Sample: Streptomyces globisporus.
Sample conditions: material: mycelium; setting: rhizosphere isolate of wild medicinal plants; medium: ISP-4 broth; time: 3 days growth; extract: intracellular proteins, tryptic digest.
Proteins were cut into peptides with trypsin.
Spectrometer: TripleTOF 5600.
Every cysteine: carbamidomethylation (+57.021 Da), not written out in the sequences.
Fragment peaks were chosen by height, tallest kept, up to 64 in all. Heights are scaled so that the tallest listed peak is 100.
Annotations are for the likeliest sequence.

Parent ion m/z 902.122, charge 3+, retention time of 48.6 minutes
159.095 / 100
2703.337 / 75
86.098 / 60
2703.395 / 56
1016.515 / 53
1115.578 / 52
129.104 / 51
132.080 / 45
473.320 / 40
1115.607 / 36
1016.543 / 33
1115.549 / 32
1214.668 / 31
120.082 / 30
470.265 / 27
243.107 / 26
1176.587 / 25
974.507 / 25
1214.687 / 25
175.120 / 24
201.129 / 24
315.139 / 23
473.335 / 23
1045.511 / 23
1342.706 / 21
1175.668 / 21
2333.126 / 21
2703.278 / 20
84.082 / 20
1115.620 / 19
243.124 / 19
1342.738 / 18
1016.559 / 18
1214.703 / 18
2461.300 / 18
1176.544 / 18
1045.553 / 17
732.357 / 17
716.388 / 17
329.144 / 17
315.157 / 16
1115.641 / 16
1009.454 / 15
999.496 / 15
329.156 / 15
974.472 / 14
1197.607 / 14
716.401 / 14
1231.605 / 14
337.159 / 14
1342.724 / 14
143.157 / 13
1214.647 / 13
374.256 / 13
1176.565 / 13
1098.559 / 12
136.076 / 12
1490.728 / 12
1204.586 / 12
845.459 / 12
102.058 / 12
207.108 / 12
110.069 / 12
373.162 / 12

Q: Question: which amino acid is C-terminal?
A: Residue: arginine (R).

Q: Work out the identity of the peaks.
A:
  86.098 L/I immonium
  1016.515 y8
  473.320 y4
  1115.607 y9
  1214.668 y10
  120.082 F immonium
  470.265 b4
  243.107 b2
  974.507 b8
  175.120 y1
  1045.511 b9
  84.082 K-NH3 immonium
  732.357 b6
  999.496 y8-NH3
  716.401 y6
  1342.724 y11
  374.256 y3
  1176.565 b10
  1098.559 y9-NH3
  1490.728 b12
  845.459 b7

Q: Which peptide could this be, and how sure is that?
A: {"NQKVDFIEAMWQVVNWQDVAKR": "99%"}